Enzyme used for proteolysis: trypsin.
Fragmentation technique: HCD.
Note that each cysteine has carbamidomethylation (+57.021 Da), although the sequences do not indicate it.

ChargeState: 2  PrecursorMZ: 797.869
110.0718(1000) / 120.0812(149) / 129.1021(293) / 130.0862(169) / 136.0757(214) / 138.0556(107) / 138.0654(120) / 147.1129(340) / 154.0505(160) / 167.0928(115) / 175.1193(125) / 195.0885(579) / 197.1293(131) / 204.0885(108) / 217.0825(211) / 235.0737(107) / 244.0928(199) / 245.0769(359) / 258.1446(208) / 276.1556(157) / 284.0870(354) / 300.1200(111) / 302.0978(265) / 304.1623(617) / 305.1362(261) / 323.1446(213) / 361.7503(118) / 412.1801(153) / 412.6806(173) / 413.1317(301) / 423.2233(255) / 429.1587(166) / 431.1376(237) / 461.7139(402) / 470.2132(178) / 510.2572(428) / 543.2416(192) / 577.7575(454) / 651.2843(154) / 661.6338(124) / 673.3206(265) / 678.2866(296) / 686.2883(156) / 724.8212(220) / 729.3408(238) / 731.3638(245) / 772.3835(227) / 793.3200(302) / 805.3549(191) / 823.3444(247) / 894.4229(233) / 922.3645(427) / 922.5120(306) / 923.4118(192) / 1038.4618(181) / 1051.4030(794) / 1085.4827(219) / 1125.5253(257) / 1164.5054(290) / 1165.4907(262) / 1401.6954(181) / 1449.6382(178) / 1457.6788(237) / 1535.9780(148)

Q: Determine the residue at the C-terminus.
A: K = lysine.

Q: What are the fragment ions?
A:
- y1 +K, 147.11
- y2 +E, 276.16
- y3 +F, 423.22
- y4 +S, 510.26
- y5 +Y, 673.32
- y6 +V, 772.38
- y9 +ESH, 1125.53
- y12 +GQF, 1457.68
- y12²⁺, 729.34
- b2 +HG, 195.09
- b3 +Q, 323.14
- b4 +F, 470.21
- b6 +ES, 686.29
- b7 +H, 823.34
- b7²⁺, 412.18
- b8²⁺ +V, 461.71
- b9 +Y, 1085.48
- b9²⁺, 543.24
- b12²⁺ +SFE, 724.82
- y1-H2O, 129.10
- y1-NH3, 130.09
- y2-H2O, 258.14
- b3-H2O, 305.14
- b10-H2O²⁺, 577.76
- b11-H2O²⁺, 651.28
- a2, 167.09
- internal-ES, 217.08
- Imm-H, 110.07
- Imm-F, 120.08
- Imm-Y, 136.08

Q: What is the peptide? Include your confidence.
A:
- HGQFESHVYSFEK | 99%
Probable second peptide in the scan: EGDELEEDQMDER, charge 2, m/z 797.81; its peaks: y1 175.12, b3 302.10, y2 304.16, y5 678.29, y6 793.32, y7 922.36, y8 1051.40